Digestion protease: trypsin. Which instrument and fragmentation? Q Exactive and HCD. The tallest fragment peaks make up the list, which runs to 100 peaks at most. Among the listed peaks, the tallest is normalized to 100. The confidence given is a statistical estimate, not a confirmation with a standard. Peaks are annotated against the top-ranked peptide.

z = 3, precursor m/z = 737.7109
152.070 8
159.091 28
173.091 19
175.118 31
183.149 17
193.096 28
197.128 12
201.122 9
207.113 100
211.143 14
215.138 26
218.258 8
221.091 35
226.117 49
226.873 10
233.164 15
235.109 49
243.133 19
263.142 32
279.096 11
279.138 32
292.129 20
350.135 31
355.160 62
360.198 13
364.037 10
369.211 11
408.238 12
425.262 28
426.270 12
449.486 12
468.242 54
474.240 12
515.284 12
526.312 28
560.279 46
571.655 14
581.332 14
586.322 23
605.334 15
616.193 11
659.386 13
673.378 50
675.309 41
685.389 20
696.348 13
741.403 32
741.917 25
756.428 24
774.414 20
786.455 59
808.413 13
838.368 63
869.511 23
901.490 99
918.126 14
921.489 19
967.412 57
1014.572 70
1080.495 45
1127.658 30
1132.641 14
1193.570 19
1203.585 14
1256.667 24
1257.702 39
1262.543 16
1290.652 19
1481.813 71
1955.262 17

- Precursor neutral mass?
  It is 2210.111 Da, since (m/z − 1.00728) × 3 gives that value.

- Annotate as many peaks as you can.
  y1 175.12 | y3 360.20 | y5 560.28 | y6 675.31 | y7 838.37 | y8 967.41 | y9 1080.50 | y10 1193.57 | y11 1290.65 | b5 659.39 | b6 774.41 | b7 921.49 | a2 233.16 | internal-YDA 350.14 | imm(W) 159.09

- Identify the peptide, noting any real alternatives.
  1. FLWVIDFPLLEYDAEQGR, probability 0.99